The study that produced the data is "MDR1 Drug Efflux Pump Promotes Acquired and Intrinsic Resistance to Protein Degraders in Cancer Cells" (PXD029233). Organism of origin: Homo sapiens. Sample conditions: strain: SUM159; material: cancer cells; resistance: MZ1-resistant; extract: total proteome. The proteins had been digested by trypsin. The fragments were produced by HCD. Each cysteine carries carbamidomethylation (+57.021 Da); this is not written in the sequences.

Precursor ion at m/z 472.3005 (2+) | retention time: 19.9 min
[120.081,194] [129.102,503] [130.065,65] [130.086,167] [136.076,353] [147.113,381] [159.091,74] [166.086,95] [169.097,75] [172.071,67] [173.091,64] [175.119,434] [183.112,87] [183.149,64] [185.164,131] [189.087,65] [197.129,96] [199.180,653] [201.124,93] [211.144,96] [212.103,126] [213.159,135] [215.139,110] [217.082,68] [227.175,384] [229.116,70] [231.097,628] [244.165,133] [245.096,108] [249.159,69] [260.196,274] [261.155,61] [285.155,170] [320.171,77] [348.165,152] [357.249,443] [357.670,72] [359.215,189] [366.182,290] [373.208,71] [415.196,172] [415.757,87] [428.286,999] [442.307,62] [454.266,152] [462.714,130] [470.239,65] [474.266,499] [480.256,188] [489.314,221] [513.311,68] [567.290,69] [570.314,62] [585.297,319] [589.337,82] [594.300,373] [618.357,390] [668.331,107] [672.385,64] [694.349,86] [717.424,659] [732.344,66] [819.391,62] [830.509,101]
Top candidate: LLVESVRK
How sure: almost certain
Modifications: none
Chemical formula: C42H78N12O12
Theoretical neutral mass: 942.5862 Da
Mass error: +0.2 ppm
Backbone bonds with an ion: 5 of 7
Measured neutral mass: 942.586 Da
Residues the ladder does not order: S5-R7
Annotated peaks: 129.102 y1-H2O, 130.086 y1-NH3, 147.113 y1, 199.180 a2, 227.175 b2, 359.215 y6++, 415.757 y7++, 489.314 y4, 618.357 y5, 717.424 y6, 830.509 y7